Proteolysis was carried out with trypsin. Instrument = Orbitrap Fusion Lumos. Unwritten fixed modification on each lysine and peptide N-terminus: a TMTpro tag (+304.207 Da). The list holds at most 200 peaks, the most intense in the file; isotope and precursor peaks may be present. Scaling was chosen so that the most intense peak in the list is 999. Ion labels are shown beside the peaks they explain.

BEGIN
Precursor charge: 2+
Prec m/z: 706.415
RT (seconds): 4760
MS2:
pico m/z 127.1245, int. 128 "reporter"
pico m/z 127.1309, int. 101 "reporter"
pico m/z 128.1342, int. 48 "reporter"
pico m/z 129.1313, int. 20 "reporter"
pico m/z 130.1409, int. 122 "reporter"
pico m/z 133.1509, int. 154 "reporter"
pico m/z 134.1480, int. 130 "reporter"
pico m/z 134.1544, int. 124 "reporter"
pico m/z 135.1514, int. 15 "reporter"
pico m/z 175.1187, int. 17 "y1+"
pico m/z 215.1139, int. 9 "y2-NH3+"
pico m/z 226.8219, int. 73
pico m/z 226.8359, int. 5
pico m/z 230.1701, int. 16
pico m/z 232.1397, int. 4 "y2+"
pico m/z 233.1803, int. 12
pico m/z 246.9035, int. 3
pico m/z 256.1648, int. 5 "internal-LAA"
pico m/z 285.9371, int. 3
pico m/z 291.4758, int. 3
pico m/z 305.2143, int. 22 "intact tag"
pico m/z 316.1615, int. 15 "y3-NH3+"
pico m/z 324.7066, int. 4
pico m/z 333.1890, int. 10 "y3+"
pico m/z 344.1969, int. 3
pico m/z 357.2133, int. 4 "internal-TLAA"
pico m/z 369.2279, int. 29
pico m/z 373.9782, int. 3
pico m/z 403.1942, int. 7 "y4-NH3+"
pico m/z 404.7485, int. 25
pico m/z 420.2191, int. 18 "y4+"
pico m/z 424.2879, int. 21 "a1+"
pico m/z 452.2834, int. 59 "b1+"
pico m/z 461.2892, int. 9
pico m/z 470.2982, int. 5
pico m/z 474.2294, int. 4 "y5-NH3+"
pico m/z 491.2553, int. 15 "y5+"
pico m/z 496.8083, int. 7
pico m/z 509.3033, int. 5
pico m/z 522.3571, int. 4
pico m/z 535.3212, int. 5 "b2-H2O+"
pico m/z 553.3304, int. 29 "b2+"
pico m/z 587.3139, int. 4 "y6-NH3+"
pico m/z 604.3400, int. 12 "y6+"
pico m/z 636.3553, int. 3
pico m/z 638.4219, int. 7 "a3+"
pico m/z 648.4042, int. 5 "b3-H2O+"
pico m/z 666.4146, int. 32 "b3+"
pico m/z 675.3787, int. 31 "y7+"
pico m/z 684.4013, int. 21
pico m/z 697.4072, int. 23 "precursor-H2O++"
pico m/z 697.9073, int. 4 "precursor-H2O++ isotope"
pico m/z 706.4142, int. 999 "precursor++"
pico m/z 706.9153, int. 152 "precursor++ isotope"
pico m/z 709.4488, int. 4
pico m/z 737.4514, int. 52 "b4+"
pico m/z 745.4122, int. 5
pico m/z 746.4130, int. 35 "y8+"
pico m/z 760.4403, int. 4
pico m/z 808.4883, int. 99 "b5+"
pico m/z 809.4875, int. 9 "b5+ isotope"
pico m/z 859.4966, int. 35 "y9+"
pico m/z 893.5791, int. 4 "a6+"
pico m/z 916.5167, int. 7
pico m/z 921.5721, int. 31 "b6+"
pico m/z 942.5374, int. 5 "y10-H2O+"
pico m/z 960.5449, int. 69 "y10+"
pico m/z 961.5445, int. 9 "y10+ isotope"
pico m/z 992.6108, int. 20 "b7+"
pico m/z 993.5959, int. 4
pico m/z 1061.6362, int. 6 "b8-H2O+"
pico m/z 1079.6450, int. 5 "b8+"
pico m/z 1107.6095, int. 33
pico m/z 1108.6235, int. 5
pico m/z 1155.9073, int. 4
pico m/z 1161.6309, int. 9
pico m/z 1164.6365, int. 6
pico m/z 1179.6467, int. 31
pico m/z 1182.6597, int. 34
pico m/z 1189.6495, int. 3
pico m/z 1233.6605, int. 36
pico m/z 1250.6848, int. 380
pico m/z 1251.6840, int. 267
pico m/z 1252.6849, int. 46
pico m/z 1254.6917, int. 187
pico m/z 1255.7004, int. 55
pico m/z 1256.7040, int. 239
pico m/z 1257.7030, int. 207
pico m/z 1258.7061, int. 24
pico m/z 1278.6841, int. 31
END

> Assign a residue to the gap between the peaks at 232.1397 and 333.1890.
The difference is 101.0493, which corresponds to threonine (T), residue mass 101.0477.

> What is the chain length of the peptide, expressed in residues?
The peptide has 11 residues.

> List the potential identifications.
FTLAALASTGR (confident)

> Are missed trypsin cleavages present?
The peptide contains none.

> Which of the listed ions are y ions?
y1, y2, y3, y4, y5, y6, y7, y8, y9 and y10.

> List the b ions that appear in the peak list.
b1, b2, b3, b4, b5, b6, b7 and b8.

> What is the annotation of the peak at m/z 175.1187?
Identity of m/z 175.1187: y1+ - the last residue (R), charge 1+.